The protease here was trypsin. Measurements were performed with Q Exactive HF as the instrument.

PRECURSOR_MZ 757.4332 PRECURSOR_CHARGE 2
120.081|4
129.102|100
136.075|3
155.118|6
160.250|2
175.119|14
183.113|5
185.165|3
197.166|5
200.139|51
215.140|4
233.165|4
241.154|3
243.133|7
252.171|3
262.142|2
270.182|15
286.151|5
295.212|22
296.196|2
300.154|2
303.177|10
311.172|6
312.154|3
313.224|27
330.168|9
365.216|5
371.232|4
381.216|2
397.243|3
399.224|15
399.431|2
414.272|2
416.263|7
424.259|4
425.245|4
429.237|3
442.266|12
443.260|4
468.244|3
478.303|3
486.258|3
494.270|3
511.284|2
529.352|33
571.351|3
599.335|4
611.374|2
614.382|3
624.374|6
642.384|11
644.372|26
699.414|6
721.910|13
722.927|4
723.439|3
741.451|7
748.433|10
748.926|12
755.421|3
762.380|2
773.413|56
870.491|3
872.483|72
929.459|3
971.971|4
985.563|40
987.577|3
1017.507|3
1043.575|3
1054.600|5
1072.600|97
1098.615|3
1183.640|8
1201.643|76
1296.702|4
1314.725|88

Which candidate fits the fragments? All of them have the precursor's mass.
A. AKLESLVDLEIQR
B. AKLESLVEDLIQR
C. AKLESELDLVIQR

Option: B; peptide: AKLESLVEDLIQR.

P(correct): 0.99
Labelled peaks:
y1: 175.119
y2: 303.177
y3: 416.263
y4: 529.352
y5: 644.372
y6: 773.413
y7: 872.483
y8: 985.563
y9: 1072.600
y10: 1201.643
y11: 1314.725
y12++: 721.910
b2: 200.139
b3: 313.224
b4: 442.266
b6: 642.384
b7: 741.451
b7++: 371.232
b8: 870.491
b10: 1098.615
y2-NH3: 286.151
y9-H2O: 1054.600
y10-H2O: 1183.640
y11-H2O: 1296.702
b2-NH3: 183.113
b3-H2O: 295.212
b3-NH3: 296.196
b4-H2O: 424.259
b4-NH3: 425.245
b5-H2O: 511.284
b6-H2O: 624.374
b7-H2O: 723.439
a4: 414.272
p-H2O++: 748.433
p-NH3++: 748.926
int. LE-CO: 215.140
int. LE: 243.133
int. LES-H2O: 312.154
int. LES: 330.168
int. ESLV: 429.237